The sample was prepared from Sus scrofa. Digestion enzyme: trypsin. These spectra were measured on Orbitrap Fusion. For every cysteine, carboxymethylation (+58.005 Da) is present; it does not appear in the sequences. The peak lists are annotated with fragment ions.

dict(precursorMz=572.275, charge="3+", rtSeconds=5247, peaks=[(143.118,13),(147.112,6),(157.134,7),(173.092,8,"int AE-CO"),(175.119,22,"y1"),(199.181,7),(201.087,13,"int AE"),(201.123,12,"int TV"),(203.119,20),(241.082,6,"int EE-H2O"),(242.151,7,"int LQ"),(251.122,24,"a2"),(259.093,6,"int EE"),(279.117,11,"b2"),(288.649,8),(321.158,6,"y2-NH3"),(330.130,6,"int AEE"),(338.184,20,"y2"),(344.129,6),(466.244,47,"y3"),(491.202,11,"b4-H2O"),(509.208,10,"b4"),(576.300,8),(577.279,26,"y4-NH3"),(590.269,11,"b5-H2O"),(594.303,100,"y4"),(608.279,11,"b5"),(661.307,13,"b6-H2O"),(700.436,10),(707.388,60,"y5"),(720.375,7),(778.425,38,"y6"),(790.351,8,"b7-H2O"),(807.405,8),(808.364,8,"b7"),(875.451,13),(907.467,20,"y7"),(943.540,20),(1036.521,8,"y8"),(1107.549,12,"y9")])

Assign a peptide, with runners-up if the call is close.
1. FMETVAEEALQQYR	99%

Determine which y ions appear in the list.
y1, y2, y3, y4, y5, y6, y7, y8 and y9.